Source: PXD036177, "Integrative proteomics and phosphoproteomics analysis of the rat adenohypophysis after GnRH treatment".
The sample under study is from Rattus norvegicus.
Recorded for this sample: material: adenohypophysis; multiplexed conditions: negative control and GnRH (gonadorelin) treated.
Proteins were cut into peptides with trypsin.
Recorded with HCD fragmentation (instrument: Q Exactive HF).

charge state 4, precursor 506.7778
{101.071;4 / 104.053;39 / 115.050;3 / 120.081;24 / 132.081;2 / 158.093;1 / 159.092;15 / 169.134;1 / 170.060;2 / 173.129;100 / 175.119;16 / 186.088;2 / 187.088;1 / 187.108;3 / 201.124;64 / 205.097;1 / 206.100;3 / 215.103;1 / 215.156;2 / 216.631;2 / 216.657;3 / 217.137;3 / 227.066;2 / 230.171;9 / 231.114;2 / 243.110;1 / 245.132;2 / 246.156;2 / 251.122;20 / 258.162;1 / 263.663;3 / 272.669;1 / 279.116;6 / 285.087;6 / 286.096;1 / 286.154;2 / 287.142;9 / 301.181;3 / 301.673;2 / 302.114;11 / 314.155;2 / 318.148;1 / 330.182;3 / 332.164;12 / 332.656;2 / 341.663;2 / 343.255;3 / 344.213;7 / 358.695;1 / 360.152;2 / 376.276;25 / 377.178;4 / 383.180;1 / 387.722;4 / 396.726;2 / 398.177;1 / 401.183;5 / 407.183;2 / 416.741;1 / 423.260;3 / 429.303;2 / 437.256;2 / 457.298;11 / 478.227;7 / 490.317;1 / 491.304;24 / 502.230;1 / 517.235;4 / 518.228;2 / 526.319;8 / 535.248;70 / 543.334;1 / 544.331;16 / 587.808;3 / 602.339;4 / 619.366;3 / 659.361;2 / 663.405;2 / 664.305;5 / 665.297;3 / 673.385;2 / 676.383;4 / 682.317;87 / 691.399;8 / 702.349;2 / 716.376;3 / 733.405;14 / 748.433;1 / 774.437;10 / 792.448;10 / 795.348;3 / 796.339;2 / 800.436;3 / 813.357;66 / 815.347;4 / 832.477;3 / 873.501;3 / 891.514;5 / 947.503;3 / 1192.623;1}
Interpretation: [TMT6plex]-NISFTVWDVGGQDK[TMT6plex]
Confidence: 99%
Theoretical neutral mass: 2023.0780 Da | Mass error: +2.0 ppm | Share of listed intensity explained: 28% | Bonds covered: 13 of 13 | Measured neutral mass: 2023.082 Da | Residues the ladder does not order: none
Annotation:
m/z 101.071: immonium Q
m/z 120.081: immonium F
m/z 159.092: immonium W
m/z 230.171: intact tag
m/z 243.110: int(GGQ)
m/z 246.156: y2++
m/z 301.181: y3-H2O++
m/z 301.673: y3-NH3++
m/z 330.182: y4-NH3++
m/z 344.213: b1
m/z 358.695: y5-NH3++
m/z 376.276: y1
m/z 401.183: int(VWD)
m/z 416.741: y6++
m/z 429.303: a2
m/z 457.298: b2
m/z 491.304: y2
m/z 502.230: int(TVWD)
m/z 526.319: b3-H2O
m/z 544.331: b3
m/z 602.339: y3-NH3
m/z 619.366: y3
m/z 659.361: y4-NH3
m/z 663.405: a4
m/z 673.385: b4-H2O
m/z 676.383: y4
m/z 691.399: b4
m/z 716.376: y5-NH3
m/z 733.405: y5
m/z 774.437: b5-H2O
m/z 792.448: b5
m/z 832.477: y6
m/z 873.501: b6-H2O
m/z 891.514: b6
m/z 947.503: y7
m/z 1192.623: b8